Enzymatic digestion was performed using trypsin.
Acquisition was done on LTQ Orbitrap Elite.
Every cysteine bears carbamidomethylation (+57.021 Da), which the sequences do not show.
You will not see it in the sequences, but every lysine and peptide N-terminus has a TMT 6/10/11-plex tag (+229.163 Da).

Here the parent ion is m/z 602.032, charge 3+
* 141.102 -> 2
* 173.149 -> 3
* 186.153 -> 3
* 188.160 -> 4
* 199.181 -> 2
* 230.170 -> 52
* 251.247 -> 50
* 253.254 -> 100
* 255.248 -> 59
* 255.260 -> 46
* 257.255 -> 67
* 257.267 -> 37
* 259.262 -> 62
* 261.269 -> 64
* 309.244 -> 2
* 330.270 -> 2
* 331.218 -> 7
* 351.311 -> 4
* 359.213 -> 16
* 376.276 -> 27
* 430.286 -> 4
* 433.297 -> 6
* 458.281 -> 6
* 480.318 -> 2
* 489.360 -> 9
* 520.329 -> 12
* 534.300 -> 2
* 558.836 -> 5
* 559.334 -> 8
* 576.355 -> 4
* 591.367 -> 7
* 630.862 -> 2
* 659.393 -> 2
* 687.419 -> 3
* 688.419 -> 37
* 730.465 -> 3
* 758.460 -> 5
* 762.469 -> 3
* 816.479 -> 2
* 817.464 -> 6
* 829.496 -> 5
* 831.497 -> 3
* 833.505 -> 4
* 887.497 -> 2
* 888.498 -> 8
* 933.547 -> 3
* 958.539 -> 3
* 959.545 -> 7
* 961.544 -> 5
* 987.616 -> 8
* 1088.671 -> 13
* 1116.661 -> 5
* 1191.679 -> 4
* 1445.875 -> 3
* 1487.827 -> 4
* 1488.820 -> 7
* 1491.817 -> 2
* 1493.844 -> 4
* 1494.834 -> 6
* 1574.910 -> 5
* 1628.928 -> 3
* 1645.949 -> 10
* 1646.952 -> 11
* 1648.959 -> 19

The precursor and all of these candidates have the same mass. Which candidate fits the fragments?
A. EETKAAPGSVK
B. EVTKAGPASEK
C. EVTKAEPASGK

Pick C, EVTKAEPASGK.

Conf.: 0.99
Fragment matches:
* 230.170 = intact tag
* 331.218 = a1
* 359.213 = b1
* 376.276 = y1
* 430.286 = a2
* 433.297 = y2
* 458.281 = b2
* 520.329 = y3
* 558.836 = b6^2
* 559.334 = b3
* 591.367 = y4
* 688.419 = y5
* 817.464 = y6
* 888.498 = y7
* 987.616 = b5
* 1088.671 = a6
* 1116.661 = b6
* 1445.875 = y10